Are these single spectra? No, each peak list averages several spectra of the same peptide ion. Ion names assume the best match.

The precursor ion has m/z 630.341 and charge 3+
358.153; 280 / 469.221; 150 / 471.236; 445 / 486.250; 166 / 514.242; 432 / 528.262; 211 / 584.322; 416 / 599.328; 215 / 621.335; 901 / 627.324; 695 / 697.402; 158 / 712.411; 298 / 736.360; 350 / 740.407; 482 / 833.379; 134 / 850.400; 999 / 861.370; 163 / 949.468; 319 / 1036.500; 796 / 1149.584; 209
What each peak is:
621.335 → y5+
736.360 → y6+
850.400 → y7+
949.468 → y8+
1036.500 → y9+
1149.584 → y10+
514.242 → b5+
627.324 → b6+
740.407 → b7+
833.379 → y7-NH3+
486.250 → a5+
599.328 → a6+
712.411 → a7+
358.153 → internal-DEI
471.236 → internal-DEIL
Top candidate: GVDEILLISVNDPFVMK, very strong
PTMs: none
Formula: C86H141N19O26S
Calculated monoisotopic mass: 1888.0016 Da
Bonds covered: 8 of 16
Order taken from the database: G1-I5, P13-K17

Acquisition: Taxon: Zea mays. The technique used to fragment the peptides was CID.